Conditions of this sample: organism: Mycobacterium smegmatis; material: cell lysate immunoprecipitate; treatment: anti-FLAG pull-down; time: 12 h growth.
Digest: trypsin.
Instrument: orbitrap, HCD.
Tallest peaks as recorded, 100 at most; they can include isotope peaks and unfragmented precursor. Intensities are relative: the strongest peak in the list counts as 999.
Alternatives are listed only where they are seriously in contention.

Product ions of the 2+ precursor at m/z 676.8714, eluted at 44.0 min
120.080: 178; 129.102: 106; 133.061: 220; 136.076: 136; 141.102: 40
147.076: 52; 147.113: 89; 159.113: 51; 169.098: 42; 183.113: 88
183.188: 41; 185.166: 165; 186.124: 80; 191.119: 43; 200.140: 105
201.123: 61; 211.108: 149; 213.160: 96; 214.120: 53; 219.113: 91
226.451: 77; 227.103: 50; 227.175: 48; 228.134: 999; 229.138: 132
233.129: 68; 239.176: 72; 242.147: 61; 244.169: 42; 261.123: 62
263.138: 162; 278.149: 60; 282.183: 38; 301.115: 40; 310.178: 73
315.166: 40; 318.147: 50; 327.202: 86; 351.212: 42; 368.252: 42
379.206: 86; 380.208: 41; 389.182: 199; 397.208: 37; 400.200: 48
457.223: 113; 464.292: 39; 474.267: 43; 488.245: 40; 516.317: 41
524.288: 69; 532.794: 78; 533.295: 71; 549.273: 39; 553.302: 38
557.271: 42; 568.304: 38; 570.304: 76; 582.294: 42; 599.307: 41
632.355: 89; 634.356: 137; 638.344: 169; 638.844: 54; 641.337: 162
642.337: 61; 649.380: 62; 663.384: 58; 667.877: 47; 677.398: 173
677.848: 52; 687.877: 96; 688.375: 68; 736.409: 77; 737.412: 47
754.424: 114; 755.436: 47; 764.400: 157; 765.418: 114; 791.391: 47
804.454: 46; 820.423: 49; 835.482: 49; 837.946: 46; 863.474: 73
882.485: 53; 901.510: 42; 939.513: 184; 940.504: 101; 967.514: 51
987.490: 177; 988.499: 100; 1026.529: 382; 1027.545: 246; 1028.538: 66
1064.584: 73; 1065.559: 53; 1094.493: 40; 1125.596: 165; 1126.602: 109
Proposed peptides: {"LNVSGGAIALGHPF": 0.99}
Modified residues: none
Elemental formula: C62H97N17O17
Monoisotopic mass: 1351.7248 Da
Precursor mass error: +2.5 ppm
Bond coverage: 10 of 13
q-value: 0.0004
Neutral mass: 1351.728 Da
Residues the ladder does not order: L1-N2, G6-A7, P13-F14
Fragment ions: 228.134 = b2, 1026.529 = y11, 939.513 = y10, 120.080 = imm F, 1125.596 = y12, 641.337 = y6, 263.138 = y2, 211.108 = b2-NH3, 229.138 = b2 iso1, 754.424 = y7, 765.418 = b9-H2O, 457.223 = y4, 1126.602 = y12 iso1, 200.140 = a2, 327.202 = b3, 379.206 = int ALGH, 570.304 = y5, 310.178 = b3-NH3, 642.337 = y6 iso1, 882.485 = y9, 400.200 = y3, 667.877 = p-H2O++, 582.294 = b7-NH3, 380.208 = int ALGH iso1, 599.307 = b7, 397.208 = b4-NH3